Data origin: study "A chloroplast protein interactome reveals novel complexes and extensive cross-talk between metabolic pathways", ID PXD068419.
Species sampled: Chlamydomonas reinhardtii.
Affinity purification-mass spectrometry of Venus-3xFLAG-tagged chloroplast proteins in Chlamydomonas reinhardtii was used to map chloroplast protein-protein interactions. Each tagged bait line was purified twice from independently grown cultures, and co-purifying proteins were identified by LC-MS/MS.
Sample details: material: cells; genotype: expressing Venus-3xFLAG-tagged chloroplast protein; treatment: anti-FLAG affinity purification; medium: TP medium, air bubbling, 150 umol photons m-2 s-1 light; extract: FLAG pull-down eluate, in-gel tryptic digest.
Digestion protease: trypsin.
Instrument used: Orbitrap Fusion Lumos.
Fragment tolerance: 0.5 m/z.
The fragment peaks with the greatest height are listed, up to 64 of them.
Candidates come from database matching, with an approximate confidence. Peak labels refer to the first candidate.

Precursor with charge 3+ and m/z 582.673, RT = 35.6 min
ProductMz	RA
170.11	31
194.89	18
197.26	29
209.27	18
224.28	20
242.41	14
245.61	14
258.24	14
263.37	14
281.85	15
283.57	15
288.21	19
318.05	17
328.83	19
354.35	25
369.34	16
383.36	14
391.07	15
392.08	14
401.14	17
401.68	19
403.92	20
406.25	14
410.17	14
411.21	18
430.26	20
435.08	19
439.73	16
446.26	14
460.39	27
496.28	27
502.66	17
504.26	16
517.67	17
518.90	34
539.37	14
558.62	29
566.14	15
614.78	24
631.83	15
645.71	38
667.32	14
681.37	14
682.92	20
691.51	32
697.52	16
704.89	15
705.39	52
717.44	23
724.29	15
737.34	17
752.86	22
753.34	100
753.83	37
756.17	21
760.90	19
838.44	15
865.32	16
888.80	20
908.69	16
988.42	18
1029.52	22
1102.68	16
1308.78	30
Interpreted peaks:
m/z 504.26: y4
m/z 667.32: y5 +Y
m/z 908.69: y7 +KL
m/z 1308.78: y11
m/z 753.34: y13^2 +PV
m/z 170.11: b3^2 +KLP
m/z 539.37: b5 +VT
m/z 838.44: b8 +DAI
m/z 258.24: y2-H2O
m/z 354.35: b7-H2O^2
Candidates: {"KLPVTDAIKLYVEEK": "high"}
Modified residues: none
Theoretical neutral mass: 1744.9975 Da
Share of listed intensity explained: 20%
Bonds covered: 7 of 14
From protein: Sigma 54 modulation/S30EA ribosomal protein C-terminal domain-containing protein (CHLRE_05g237450v5, A0A2K3DSW0)
Organism: Chlamydomonas reinhardtii
Residues the ladder does not order: K1-L2, D6-I8, K9-L10, V12-K15